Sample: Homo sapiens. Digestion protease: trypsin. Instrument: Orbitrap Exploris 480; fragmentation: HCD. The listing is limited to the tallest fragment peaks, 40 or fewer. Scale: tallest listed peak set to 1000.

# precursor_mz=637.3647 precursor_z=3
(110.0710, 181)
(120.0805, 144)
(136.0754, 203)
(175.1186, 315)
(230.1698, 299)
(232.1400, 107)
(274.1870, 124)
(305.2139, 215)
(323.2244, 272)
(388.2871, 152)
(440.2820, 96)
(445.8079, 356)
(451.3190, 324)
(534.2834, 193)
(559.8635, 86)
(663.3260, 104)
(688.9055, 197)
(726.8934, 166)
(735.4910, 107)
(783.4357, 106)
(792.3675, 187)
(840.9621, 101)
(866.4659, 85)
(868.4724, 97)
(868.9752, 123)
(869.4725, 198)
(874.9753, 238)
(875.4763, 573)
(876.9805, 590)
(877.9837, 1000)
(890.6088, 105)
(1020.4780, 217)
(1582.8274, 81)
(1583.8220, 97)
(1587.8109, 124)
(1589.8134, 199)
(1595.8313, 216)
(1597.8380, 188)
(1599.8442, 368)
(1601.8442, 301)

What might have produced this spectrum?
- (+304.21)-NDEELN(+0.98)K(+304.21)LLGR (confidence 0.99)

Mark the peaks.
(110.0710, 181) unassigned
(120.0805, 144) unassigned
(136.0754, 203) unassigned
(175.1186, 315) y_1+
(230.1698, 299) unassigned
(232.1400, 107) y_2+
(274.1870, 124) unassigned
(305.2139, 215) intact tag
(323.2244, 272) unassigned
(388.2871, 152) unassigned
(440.2820, 96) unassigned
(445.8079, 356) y_5++
(451.3190, 324) unassigned
(534.2834, 193) b_2+
(559.8635, 86) y_7++
(663.3260, 104) b_3+
(688.9055, 197) y_9++
(726.8934, 166) b_7++
(735.4910, 107) unassigned
(783.4357, 106) b_8++
(792.3675, 187) b_4+
(840.9621, 101) unassigned
(866.4659, 85) unassigned
(868.4724, 97) unassigned
(868.9752, 123) unassigned
(869.4725, 198) unassigned
(874.9753, 238) unassigned
(875.4763, 573) unassigned
(876.9805, 590) unassigned
(877.9837, 1000) unassigned
(890.6088, 105) y_5+
(1020.4780, 217) b_6+
(1582.8274, 81) unassigned
(1583.8220, 97) unassigned
(1587.8109, 124) unassigned
(1589.8134, 199) unassigned
(1595.8313, 216) unassigned
(1597.8380, 188) unassigned
(1599.8442, 368) unassigned
(1601.8442, 301) unassigned